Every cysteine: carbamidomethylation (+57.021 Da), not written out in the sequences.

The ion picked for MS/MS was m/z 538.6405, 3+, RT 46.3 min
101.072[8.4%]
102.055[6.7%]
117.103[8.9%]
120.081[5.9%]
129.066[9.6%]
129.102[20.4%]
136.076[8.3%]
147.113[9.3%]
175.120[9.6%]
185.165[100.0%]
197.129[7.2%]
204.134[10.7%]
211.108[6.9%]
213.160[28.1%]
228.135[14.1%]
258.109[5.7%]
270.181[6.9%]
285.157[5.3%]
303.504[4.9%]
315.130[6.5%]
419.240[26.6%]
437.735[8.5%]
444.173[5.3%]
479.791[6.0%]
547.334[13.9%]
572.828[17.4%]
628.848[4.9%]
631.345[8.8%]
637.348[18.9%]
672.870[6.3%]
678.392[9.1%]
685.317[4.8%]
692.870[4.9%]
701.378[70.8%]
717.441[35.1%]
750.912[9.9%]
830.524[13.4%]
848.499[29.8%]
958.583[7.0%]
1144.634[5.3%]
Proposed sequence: LVGAEGEQIGIKPFR (confidence 99%)
PTMs: none | Error: +3.7 ppm | Intensity explained: 74% | Cleavages seen: 11 of 14 | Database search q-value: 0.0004 | Protein match: Translation initiation factor IF-3 (infC, A0ABT6TK21) | Measured neutral mass: 1612.900 Da
Fragment assignments:
  185.17 a2
  701.38 y13^2+
  717.44 y6
  213.16 b2
  419.24 y3
  637.35 y11^2+
  572.83 y10^2+
  228.14 VGA internal
  547.33 y4
  830.52 y7
  750.91 y14^2+
  129.07 GA internal
  175.12 y1
  101.07 immonium Q
  958.58 y8
  270.18 b3
  102.06 immonium E
  315.13 GEQ internal
  672.87 y12^2+
  479.79 y8^2+
  120.08 immonium F
  258.11 EQ internal
  444.17 EGEQ internal
  692.87 y13-17^2+

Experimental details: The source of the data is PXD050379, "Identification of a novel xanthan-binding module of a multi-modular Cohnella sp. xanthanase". Taxon: Cohnella sp. Recorded for this sample: strain: 56 VKM B-36720; genome: JAZDQE000000000; material: culture supernatant (secretome); extract: in-gel tryptic digest. The enzyme used for digestion was trypsin. Peptides were fragmented with HCD and the spectra were recorded on Q Exactive HF.